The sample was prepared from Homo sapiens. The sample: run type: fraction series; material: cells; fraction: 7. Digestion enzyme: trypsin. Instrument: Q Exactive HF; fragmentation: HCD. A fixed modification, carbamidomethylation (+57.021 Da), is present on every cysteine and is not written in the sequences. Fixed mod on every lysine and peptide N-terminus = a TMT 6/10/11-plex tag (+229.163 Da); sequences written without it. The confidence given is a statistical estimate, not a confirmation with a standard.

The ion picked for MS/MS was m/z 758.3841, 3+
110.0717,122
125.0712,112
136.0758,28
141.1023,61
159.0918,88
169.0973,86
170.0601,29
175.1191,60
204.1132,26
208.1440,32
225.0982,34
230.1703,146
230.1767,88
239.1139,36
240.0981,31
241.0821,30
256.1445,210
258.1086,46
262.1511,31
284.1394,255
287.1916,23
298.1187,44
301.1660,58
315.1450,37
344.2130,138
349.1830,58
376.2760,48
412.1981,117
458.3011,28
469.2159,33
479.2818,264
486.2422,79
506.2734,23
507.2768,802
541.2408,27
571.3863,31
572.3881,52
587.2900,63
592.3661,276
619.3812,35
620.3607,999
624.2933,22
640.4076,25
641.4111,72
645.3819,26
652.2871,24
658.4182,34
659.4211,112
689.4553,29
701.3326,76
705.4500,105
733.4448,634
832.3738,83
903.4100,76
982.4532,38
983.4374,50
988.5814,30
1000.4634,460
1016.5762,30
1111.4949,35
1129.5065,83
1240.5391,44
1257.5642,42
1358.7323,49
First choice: GGYILPWQEPAMNTHSSR (very high, 99%)
PTMs: only the fixed ones | Formula: C98[13C]4H154N27[15N]O29S | Monoisotopic mass: 2272.1262 Da | Bond coverage: 16 of 17 | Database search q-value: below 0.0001 | Source protein: Probable maltase-glucoamylase 2 (MGAM2, Q2M2H8) | Protein positions: 1667-1684 | Species: Homo sapiens | Observed mass: 2272.130 Da | Residues whose order the peaks leave open: P6-W7
Labelled peaks:
Imm-H	110.0717
Imm-Y	136.0758
int. PA-CO	141.1023
Imm-W	159.0918
int. PA	169.0973
y(1)	175.1191
int. HS	225.0982
intact tag	230.1703
int. TH	239.1139
int. QE-H2O	240.0981
int. PW-CO	256.1445
int. QE	258.1086
y(2)	262.1511
int. PW	284.1394
b(1)	287.1916
int. WQ	315.1450
b(2)	344.2130
y(3)	349.1830
int. PWQ	412.1981
y(4)-NH3	469.2159
a(3)	479.2818
y(4)	486.2422
b(3)	507.2768
int. PWQE	541.2408
y(5)	587.2900
a(4)	592.3661
b(4)	620.3607
int. PAMNTH	652.2871
y(6)	701.3326
a(5)	705.4500
b(5)	733.4448
y(7)	832.3738
y(8)	903.4100
y(9)-H2O	982.4532
y(9)-NH3	983.4374
a(7)	988.5814
y(9)	1000.4634
b(7)	1016.5762
y(10)-H2O	1111.4949
y(10)	1129.5065
y(11)-NH3	1240.5391
y(11)	1257.5642